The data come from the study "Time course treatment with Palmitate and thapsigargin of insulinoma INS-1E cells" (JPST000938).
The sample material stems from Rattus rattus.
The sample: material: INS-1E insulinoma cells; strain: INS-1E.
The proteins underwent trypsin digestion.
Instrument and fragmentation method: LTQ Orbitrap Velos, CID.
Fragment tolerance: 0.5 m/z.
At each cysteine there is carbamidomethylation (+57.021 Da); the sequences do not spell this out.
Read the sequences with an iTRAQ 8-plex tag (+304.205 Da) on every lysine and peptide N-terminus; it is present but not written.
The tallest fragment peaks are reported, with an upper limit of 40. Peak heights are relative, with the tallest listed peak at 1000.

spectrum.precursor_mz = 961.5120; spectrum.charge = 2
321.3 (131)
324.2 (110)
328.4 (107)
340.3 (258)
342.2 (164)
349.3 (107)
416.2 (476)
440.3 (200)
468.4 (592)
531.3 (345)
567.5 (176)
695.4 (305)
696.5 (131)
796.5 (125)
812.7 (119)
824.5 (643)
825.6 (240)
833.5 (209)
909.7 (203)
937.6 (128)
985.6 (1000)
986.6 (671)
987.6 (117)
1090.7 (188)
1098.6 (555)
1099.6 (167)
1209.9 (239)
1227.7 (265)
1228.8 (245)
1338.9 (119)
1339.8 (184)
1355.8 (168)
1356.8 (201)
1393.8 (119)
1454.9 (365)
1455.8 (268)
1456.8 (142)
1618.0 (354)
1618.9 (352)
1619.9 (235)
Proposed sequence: YVQELPLEDDGALR
Match probability: 0.99
PTMs: only the fixed ones | Calculated monoisotopic mass: 1921.0100 Da | Error: -0.3 ppm | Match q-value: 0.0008 | From protein: von Willebrand factor A domain-containing protein 5A (Vwa5al1, D4A1U8) | Order not fixed by the main ion series: P6-D9, G11-R14
Marked peaks:
y4 416.2
a1 440.3
b1 468.4
y5 531.3
b2 567.5
b3 695.4
b3 13C 696.5
a4 796.5
b4 824.5
b4 13C 825.6
a5 909.7
b5 937.6
y9 985.6
y9 13C 986.6
y10 1098.6
y10 13C 1099.6
y11 1227.7
y11 13C 1228.8
y12 1355.8
y13 1454.9
y13 13C 1455.8